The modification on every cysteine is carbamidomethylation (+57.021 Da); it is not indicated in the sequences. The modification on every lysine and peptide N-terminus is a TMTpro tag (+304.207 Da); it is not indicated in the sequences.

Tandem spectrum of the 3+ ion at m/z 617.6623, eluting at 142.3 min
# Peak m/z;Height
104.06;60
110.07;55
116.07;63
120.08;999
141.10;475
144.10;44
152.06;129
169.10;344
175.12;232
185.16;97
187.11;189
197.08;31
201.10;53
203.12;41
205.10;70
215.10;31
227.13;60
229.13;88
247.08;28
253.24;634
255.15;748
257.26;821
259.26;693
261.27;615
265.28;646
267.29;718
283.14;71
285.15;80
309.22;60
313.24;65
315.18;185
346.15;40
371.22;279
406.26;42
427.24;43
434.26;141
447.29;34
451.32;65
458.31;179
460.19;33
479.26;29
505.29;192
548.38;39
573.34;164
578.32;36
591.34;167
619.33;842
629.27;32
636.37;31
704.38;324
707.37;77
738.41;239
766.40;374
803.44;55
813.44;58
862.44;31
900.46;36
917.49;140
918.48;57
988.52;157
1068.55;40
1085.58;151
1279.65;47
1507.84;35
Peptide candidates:
- EANFPANVMDVIAR | 99%
PTMs: only the fixed ones
Formula: C75[13C]7H132N20[15N]2O24S
Matched intensity: 37%
Backbone bonds with an ion: 11 of 13
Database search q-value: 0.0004
Protein's organism: Cricetulus griseus
Cleavage: one end was not made by the enzyme
Identified fragments: imm(F) (120.08) | b3 (619.33) | b4 (766.40) | y6 (704.38) | a4 (738.41) | y1 (175.12) | b2 (505.29) | y4 (458.31) | a3 (591.34) | y5 (573.34) | y9 (988.52) | y10 (1085.58) | b1 (434.26) | y8 (917.49) | internal-ANV (285.15) | internal-PAN (283.14) | imm(M) (104.06) | y7 (803.44) | a1 (406.26) | y10-NH3 (1068.55) | y8-NH3 (900.46) | internal-NVMD (460.19)

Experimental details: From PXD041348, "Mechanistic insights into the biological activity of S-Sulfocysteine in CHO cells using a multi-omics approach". The biological material was derived from Cricetulus griseus. Recorded for this sample: run type: fraction series; strain: CHO-K1 GS; material: cells; extract: tryptic peptides, high pH reversed-phase fraction; fraction: fraction 3. enzyme=trypsin. Instrument of acquisition: timsTOF Pro.